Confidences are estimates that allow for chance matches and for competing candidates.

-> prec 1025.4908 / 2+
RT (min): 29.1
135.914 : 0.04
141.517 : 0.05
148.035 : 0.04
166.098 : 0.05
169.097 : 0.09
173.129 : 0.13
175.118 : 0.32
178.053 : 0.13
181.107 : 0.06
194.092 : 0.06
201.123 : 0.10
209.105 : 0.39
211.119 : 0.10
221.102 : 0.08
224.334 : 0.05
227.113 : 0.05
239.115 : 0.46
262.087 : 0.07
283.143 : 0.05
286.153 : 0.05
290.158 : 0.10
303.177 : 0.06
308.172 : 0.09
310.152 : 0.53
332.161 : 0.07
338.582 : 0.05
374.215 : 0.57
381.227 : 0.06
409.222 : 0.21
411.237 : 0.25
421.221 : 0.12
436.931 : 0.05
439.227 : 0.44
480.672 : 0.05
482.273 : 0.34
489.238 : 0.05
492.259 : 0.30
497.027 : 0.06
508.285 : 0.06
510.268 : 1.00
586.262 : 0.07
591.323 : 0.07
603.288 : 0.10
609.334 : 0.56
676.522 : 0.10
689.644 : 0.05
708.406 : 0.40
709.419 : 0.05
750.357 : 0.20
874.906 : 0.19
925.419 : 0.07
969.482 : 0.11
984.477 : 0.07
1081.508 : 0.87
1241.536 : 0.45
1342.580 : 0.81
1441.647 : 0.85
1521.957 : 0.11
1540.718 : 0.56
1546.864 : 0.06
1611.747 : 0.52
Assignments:
* 169.097 = int PA
* 173.129 = a_2
* 175.118 = y_1
* 181.107 = int HA-CO
* 201.123 = b_2
* 209.105 = int HA
* 211.119 = int TH-CO
* 221.102 = int TH-H2O
* 239.115 = int TH
* 262.087 = int TC(cam)
* 286.153 = y_2-NH3
* 303.177 = y_2
* 308.172 = int HAV
* 310.152 = int THA
* 332.161 = int PAY
* 374.215 = y_3
* 409.222 = int VTHA
* 411.237 = a_4
* 421.221 = b_4-H2O
* 439.227 = b_4
* 482.273 = a_5
* 489.238 = y_4
* 492.259 = b_5-H2O
* 510.268 = b_5
* 586.262 = y_5-NH3
* 591.323 = b_6-H2O
* 603.288 = y_5
* 609.334 = b_6
* 708.406 = b_7
* 750.357 = y_6
* 874.906 = y_15++
* 925.419 = y_16++
* 969.482 = b_9
* 1081.508 = y_9
* 1241.536 = y_10
* 1342.580 = y_11
* 1441.647 = y_12
* 1540.718 = y_13
* 1611.747 = y_14
Proposed peptide: TVTHAVVTC(cam)PAYFNDAQR - 0.99
Mods: carbamidomethylation on C9; Formula: C89H136N26O28S; Calculated monoisotopic mass: 2048.9738 Da; Error: -3.3 ppm; Share of listed intensity explained: 89%; Bonds covered: 14 of 17; Source protein: Luminal-binding protein 2 (bip2, Q8T869); Location: 166-183; Species: Dictyostelium discoideum; Observed mass: 2048.967 Da; Order not shown by the fragments: T1-V2, P10-Y12

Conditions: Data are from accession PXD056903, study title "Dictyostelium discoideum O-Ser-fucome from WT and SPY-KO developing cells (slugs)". Source organism: Dictyostelium discoideum. Sample details: strain: AX3; genotype: wild type; treatment: immunoprecipitation with anti-O-Ser-fucose antibody; extract: anti-FOS immunoprecipitate. The protease here was trypsin. Instrument used: Q Exactive Plus. Fragmentation used: HCD.